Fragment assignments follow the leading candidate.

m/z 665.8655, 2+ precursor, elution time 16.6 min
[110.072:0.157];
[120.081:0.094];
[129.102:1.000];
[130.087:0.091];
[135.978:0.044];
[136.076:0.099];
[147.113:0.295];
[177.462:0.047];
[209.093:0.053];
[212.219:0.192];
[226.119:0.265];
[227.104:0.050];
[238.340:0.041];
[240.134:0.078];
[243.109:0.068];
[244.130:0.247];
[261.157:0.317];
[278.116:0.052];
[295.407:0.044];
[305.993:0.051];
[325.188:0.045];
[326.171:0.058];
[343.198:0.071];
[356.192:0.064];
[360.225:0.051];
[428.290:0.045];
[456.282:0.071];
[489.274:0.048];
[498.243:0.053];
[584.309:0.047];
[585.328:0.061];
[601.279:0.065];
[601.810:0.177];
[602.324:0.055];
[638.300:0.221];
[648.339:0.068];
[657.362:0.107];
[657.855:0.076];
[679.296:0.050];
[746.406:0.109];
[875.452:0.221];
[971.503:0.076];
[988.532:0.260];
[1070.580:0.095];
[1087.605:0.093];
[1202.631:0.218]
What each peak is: y1-H2O at 129.102; y1-NH3 at 130.087; y1 at 147.113; b2-H2O at 226.119; b2-NH3 at 227.104; b2 at 244.130; y2 at 261.157; b3-H2O at 325.188; b3-NH3 at 326.171; b3 at 343.198; y3 at 360.225; a4 at 428.290; b4 at 456.282; y4 at 489.274; b10-NH3^2+ at 584.309; b5 at 585.328; y5-NH3 at 601.279; y10^2+ at 601.810; p-NH3^2+ at 657.362; y6 at 746.406; y7 at 875.452; b8 at 971.503; y8 at 988.532; b9 at 1070.580; y9 at 1087.605; y10 at 1202.631
Top candidate: KDVIEKEEVNK (almost certain, 99%)
Elemental formula: C57H99N15O21
Theoretical neutral mass: 1329.7140 Da
Error: +1.8 ppm
Cleavages seen: 9 of 10
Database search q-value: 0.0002
Precursor neutral mass: 1329.716 Da
Order taken from the database: K6-E7

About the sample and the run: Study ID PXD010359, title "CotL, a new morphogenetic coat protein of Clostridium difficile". The biological source of the sample is Clostridioides difficile 630. Recorded for this sample: strain: 630; material: spores; extract: total spore proteins, urea 8 M. Proteins were digested with trypsin. Instrument: Q Exactive HF, HCD.